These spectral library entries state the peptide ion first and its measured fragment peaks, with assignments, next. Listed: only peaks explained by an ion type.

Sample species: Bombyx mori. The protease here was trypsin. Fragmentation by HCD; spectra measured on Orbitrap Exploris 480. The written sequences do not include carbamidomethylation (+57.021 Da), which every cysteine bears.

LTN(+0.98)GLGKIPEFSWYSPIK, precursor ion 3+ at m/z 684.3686
- 159.092 ... 186 (Imm-W)
- 187.145 ... 565 (a2)
- 197.130 ... 41 (b2-H2O)
- 215.140 ... 266 (b2)
- 228.135 ... 64 (internal GLG)
- 260.198 ... 37 (y2)
- 286.140 ... 115 (internal N(+0.98)GL)
- 299.209 ... 114 (internal LGK)
- 343.162 ... 365 (internal N(+0.98)GLG)
- 357.251 ... 282 (y3)
- 359.194 ... 50 (a4)
- 369.178 ... 32 (b4-H2O)
- 374.171 ... 66 (internal PEF)
- 387.189 ... 33 (b4)
- 412.294 ... 44 (internal LGKI)
- 444.283 ... 209 (y4)
- 607.347 ... 175 (y5)
- 627.321 ... 78 (y10^2+)
- 627.819 ... 79 (y10^2+ M+1)
- 667.383 ... 103 (b7-H2O)
- 776.423 ... 32 (y13^2+)
- 793.426 ... 145 (y6)
- 798.476 ... 44 (b8)
- 861.470 ... 29 (y15^2+)
- 880.462 ... 210 (y7)
- 918.984 ... 72 (y16^2+)
- 969.503 ... 67 (y17^2+)
- 1027.530 ... 165 (y8)
- 1156.568 ... 69 (y9)
- 1157.575 ... 81 (y9 M+1)
- 1235.624 ... 43 (y10-H2O)
- 1253.625 ... 999 (y10)
- 1366.710 ... 171 (y11)
Probability: 90%

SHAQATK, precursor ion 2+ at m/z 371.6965
- 84.045 ... 127 (Imm-Q-NH3)
- 84.081 ... 804 (Imm-K-NH3)
- 101.108 ... 52 (Imm-K)
- 110.071 ... 608 (Imm-H)
- 129.103 ... 999 (y1-H2O)
- 130.087 ... 498 (y1-NH3)
- 147.113 ... 598 (y1)
- 197.104 ... 173 (a2)
- 207.088 ... 46 (b2-H2O)
- 225.099 ... 706 (b2)
- 230.151 ... 45 (y2-H2O)
- 239.115 ... 98 (b5-H2O^2+)
- 248.160 ... 183 (y2)
- 271.142 ... 76 (internal AQA)
- 296.135 ... 164 (b3)
- 328.181 ... 326 (y6^2+)
- 362.689 ... 38 (precursor-H2O^2+)
- 408.199 ... 37 (internal HAQA)
- 424.195 ... 147 (b4)
- 430.235 ... 42 (y4-NH3)
- 447.261 ... 49 (y4)
- 495.230 ... 131 (b5)
- 500.287 ... 41 (y5-H2O)
- 518.295 ... 475 (y5)
- 596.281 ... 42 (b6)
Probability: 99%